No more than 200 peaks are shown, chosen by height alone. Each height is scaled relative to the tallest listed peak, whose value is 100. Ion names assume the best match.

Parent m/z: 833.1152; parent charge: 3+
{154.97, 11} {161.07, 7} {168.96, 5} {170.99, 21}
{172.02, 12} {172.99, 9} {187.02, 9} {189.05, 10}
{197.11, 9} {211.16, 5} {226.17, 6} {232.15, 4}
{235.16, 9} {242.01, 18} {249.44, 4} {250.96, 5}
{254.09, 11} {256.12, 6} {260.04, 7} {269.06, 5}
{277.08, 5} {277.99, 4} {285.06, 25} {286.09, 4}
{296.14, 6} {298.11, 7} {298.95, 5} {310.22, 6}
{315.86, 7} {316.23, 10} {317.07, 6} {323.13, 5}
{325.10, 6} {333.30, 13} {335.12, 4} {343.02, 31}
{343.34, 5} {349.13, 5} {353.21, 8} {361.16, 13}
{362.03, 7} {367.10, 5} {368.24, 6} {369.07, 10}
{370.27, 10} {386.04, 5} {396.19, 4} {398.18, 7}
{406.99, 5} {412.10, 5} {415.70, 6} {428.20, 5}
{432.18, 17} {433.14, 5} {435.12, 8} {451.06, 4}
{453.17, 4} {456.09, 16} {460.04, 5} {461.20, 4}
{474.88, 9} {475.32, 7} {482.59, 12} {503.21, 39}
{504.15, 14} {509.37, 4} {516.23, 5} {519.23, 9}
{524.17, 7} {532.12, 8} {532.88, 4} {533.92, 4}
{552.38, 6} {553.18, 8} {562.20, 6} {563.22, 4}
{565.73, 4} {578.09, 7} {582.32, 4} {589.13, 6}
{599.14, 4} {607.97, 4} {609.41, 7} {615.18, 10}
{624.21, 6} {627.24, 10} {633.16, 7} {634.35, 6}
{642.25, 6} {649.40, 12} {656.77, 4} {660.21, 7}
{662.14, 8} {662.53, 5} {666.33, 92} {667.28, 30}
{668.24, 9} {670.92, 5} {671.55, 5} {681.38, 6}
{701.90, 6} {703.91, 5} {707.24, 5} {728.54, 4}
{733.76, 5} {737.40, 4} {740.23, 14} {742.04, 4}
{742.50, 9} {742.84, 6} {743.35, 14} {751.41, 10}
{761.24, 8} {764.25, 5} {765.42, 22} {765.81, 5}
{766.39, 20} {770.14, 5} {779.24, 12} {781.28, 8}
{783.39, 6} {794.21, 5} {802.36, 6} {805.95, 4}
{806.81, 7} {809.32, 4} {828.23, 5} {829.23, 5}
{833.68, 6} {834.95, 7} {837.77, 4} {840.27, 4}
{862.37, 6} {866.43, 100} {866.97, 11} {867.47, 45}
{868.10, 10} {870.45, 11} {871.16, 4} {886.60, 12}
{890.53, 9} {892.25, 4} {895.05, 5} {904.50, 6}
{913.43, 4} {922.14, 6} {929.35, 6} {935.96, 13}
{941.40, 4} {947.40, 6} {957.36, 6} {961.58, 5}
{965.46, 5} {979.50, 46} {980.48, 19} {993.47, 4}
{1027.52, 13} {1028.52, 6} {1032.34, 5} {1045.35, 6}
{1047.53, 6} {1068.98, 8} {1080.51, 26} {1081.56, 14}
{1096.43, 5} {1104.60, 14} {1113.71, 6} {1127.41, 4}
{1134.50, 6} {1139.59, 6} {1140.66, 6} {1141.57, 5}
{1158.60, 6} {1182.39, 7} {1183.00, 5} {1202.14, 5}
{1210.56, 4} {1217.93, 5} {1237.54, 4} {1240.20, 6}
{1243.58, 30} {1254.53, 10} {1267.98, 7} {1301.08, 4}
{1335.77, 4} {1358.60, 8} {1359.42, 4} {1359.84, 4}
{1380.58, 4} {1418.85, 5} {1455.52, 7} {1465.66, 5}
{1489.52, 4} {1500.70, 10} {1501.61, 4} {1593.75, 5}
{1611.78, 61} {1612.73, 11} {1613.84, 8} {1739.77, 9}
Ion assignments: 432.18 y4, 503.21 y5 +A, 666.33 y6 +Y, 765.42 y7 +V, 866.43 y8 +T, 979.50 y9 +I, 1080.51 y10 +T, 1243.58 y11 +Y, 1358.60 y12 +D, 1611.78 y15 +PGV, 1739.77 y16 +K, 870.45 y16^2, 1068.98 y20^2, 189.05 b2 +ST, 260.04 b3 +A, 361.16 b4 +T, 1139.59 b12, 1254.53 b13 +D, 866.97 b17^2, 170.99 b2-H2O, 242.01 b3-H2O, 343.02 b4-H2O, 627.24 b7-H2O, 965.46 b10-H2O, 1500.70 b15-H2O, 161.07 a2, 433.14 y4+i, 504.15 y5+i, 667.28 y6+i, 980.48 y9+i, 1081.56 y10+i, 1359.42 y12+i, 1501.61 b15-H2O+i, 1612.73 y15+i
Match: STATINGLKPGVDYTITVYAVTGR - very strong
Modifications: none; Formula: C111H181N29O36; Calculated monoisotopic mass: 2496.3224 Da; Precursor error: +0.5 ppm; Matched intensity: 39%; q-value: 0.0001; Order not shown by the fragments: S1-T2, I5-L8, P10-V12, V21-R24

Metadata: The sample was digested using trypsin. For these spectra the fragmentation method was HCD. MS2 resolution: low (0.5 m/z tolerance).